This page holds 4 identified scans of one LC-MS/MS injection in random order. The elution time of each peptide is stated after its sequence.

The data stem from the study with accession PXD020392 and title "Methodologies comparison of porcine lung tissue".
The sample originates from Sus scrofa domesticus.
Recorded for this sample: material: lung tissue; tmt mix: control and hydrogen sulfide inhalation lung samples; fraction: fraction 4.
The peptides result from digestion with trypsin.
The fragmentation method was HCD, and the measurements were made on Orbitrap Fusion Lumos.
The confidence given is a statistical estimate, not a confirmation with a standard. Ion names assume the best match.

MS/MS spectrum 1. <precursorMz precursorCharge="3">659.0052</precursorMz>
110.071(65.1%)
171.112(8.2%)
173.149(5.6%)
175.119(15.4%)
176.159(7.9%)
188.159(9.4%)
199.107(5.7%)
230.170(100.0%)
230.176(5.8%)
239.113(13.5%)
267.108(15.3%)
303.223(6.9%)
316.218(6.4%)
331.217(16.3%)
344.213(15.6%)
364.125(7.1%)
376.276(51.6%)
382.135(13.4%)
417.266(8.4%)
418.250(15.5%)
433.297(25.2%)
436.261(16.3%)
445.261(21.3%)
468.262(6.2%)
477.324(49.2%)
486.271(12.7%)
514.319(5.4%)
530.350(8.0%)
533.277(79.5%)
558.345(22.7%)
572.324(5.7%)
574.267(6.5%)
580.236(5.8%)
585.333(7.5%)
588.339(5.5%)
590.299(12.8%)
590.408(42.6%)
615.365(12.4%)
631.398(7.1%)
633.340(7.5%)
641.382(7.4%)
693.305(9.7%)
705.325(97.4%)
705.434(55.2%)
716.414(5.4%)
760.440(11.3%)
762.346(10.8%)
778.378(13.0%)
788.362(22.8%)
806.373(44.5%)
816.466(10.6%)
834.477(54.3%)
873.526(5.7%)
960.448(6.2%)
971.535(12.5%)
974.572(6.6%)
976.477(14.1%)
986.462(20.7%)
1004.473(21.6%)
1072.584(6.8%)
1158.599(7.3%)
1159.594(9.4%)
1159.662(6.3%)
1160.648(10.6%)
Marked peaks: {"110.07": "Imm-H", "171.11": "int(TP-CO)", "199.11": "int(TP)", "230.17": "tag ion", "239.11": "int(TH)", "267.11": "int(HE)", "303.22": "a1", "331.22": "b1", "344.21": "y4-H2O^2", "364.13": "int(HED-H2O)", "376.28": "y1", "382.14": "int(HED)", "418.25": "b2", "477.32": "y2", "486.27": "y6^2", "533.28": "b3", "580.24": "int(PTHED)", "590.30": "b4", "590.41": "y3", "693.31": "b11^2", "705.33": "b5", "705.43": "y4", "778.38": "a6", "788.36": "b6-H2O", "806.37": "b6", "816.47": "y5-H2O", "834.48": "y5", "971.54": "y6", "976.48": "a8", "986.46": "b8-H2O", "1004.47": "b8", "1072.58": "y7"}
Sequence: [TMT6plex]-TSN[Deamidated]GDTPTHEDLTK[TMT6plex]
Conf.: 99%
Eluted at 66.9 min

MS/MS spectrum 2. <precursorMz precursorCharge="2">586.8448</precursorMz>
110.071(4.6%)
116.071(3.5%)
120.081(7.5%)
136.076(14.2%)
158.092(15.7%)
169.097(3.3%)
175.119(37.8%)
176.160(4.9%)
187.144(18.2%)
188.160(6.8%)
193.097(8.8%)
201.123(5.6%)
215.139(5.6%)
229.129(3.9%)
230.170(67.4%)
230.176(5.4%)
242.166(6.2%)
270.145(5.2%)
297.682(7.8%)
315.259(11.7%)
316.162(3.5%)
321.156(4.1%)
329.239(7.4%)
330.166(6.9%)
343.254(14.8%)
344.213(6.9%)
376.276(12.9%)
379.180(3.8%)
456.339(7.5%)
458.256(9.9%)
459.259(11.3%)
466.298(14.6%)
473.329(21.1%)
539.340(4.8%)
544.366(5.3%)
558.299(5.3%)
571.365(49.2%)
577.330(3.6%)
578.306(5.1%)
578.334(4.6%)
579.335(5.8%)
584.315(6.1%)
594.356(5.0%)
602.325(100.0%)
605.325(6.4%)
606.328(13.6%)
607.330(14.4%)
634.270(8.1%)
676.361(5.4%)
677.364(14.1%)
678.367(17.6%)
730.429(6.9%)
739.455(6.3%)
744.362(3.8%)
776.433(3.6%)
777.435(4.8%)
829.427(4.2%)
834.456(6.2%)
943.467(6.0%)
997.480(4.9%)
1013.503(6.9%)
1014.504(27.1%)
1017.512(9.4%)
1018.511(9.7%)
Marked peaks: {"158.09": "y1-NH3", "175.12": "y1", "229.13": "y2-NH3", "230.17": "tag ion", "270.15": "int(PAT)", "315.26": "a1", "316.16": "y3-NH3", "343.25": "b1", "456.34": "b2", "571.37": "b3", "578.33": "precursor-NH3^2", "584.32": "y6-H2O", "602.33": "y6", "739.46": "b5"}
Sequence: [TMT6plex]-IIDPATSAR
Conf.: 98%
Eluted at 75.8 min

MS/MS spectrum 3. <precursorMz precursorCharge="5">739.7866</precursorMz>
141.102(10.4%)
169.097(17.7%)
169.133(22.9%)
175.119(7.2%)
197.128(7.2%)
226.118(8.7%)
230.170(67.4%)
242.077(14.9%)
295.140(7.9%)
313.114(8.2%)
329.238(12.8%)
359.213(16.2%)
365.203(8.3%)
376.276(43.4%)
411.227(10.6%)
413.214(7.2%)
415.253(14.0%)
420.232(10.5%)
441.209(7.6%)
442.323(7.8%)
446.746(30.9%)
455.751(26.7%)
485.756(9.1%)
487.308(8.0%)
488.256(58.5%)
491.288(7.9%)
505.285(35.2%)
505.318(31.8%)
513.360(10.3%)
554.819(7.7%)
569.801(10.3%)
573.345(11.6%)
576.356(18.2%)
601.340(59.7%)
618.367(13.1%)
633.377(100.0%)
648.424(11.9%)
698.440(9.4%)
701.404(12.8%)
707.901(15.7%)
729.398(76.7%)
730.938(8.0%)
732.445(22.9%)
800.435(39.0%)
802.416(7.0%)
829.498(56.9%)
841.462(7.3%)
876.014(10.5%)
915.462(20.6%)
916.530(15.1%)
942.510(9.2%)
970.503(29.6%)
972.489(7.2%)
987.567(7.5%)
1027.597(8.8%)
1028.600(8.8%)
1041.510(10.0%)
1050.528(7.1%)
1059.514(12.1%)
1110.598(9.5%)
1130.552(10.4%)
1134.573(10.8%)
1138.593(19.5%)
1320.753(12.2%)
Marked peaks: {"141.10": "int(AP-CO)", "169.10": "int(AP)", "169.13": "int(PV-CO)", "197.13": "int(PV)", "226.12": "int(PAG)", "230.17": "tag ion", "359.21": "b1", "376.28": "y1", "415.25": "y6^2", "441.21": "int(PAGSGA)", "487.31": "y2-H2O", "488.26": "b2", "505.32": "y2", "573.35": "a3", "576.36": "y3", "601.34": "b3", "633.38": "y4", "701.40": "a4", "729.40": "b4", "732.45": "y5", "800.44": "b5", "829.50": "y6", "841.46": "int(PAADK[TMT6plex]E)", "915.46": "b6", "916.53": "y7", "972.49": "b7", "987.57": "y8", "1041.51": "b8-H2O", "1050.53": "b16^2", "1059.51": "b8", "1130.55": "b9", "1134.57": "b18^2"}
Sequence: [TMT6plex]-EELQAN[Deamidated]GSAPAADK[TMT6plex]EEPAPAGSGAASPVGAEK[TMT6plex]
Conf.: 99%
Eluted at 100.4 min

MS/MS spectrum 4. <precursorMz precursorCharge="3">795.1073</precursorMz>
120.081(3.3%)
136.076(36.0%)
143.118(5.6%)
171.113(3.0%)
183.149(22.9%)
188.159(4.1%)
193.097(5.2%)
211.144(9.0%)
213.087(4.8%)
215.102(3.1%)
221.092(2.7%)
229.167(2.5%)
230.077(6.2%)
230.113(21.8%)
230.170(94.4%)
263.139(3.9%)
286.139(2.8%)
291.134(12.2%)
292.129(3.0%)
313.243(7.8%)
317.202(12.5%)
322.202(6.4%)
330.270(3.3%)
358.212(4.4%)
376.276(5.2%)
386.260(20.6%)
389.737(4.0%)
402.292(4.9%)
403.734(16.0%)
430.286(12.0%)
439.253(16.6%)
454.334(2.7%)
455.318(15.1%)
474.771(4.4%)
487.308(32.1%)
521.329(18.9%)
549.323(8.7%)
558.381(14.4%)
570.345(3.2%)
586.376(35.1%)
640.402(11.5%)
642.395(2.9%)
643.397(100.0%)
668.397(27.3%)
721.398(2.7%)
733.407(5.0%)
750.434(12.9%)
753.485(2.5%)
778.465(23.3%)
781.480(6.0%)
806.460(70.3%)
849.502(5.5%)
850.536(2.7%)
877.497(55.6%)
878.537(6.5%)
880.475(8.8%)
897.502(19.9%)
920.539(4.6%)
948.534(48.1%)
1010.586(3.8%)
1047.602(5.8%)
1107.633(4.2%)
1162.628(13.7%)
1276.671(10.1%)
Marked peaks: {"120.08": "Imm-F", "136.08": "Imm-Y", "143.12": "int(LG-CO)", "171.11": "int(LG)", "183.15": "int(PI-CO)", "193.10": "int(GY-CO)", "211.14": "int(PI)", "213.09": "y2-NH3", "215.10": "int(VD)", "221.09": "int(GY)", "230.08": "int(DN)", "230.11": "y2", "230.17": "tag ion", "286.14": "int(AVD)", "292.13": "int(GYA)", "317.20": "b1", "358.21": "int(PIF)", "402.29": "a2", "430.29": "b2", "455.32": "int(K[TMT6plex]P)", "487.31": "b3", "521.33": "int(YK[TMT6plex])", "558.38": "a4", "570.35": "y3-NH3", "586.38": "b4", "643.40": "b5", "668.40": "int(FYK[TMT6plex])", "733.41": "y4-NH3", "750.43": "y4", "778.47": "a6", "781.48": "int(IFYK[TMT6plex])", "806.46": "b6", "849.50": "a7", "877.50": "b7", "878.54": "int(PIFYK[TMT6plex])", "880.48": "y5-NH3", "897.50": "y5", "920.54": "a8", "948.53": "b8", "1010.59": "y6", "1047.60": "b9", "1107.63": "y7", "1162.63": "b10", "1276.67": "b11"}
Sequence: [TMT6plex]-SLGVGYAAVDNPIFYK[TMT6plex]PN
Conf.: 99%
Eluted at 150.1 min